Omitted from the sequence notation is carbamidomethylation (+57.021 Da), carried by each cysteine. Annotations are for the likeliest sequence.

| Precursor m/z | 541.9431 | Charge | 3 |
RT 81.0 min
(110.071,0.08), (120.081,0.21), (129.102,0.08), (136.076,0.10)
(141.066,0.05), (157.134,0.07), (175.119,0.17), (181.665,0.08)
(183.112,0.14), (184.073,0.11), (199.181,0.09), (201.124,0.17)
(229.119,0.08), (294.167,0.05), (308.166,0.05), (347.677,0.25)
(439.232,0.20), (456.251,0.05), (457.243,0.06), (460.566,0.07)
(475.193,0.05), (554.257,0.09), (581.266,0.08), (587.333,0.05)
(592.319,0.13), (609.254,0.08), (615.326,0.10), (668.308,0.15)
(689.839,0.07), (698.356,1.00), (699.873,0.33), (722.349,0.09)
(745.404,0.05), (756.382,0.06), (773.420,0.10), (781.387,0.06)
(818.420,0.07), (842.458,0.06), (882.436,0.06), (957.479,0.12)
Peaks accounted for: 698.356 is y11++ | 120.081 is Imm-F | 439.232 is y3 | 175.119 is y1 | 201.124 is a2 | 668.308 is y5 | 592.319 is y9++ | 136.076 is Imm-Y | 615.326 is PDRVF internal | 554.257 is y4 | 229.119 is b2 | 689.839 is y11-NH3++ | 781.387 is y6 | 308.166 is b3-H2O
Proposed peptides:
  LDPDRVFLNDYTR - 99%
Chemical formula: C72H110N20O23
Monoisotopic mass: 1622.8053 Da
Mass error: +1.4 ppm
Bond coverage: 7 of 12
Protein match: L-gulono-1,4-lactone dehydrogenase (Rv1771, P9WIT3)
Position in protein: 411-423
Precursor neutral mass: 1622.807 Da
Order not shown by the fragments: L1-D2, P3-D4, R5-F7, Y11-T12

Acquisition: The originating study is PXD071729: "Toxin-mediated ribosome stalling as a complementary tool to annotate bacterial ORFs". The sample is from Mycobacterium tuberculosis H37Rv. Protease: trypsin. Acquisition instrument: Orbitrap Eclipse.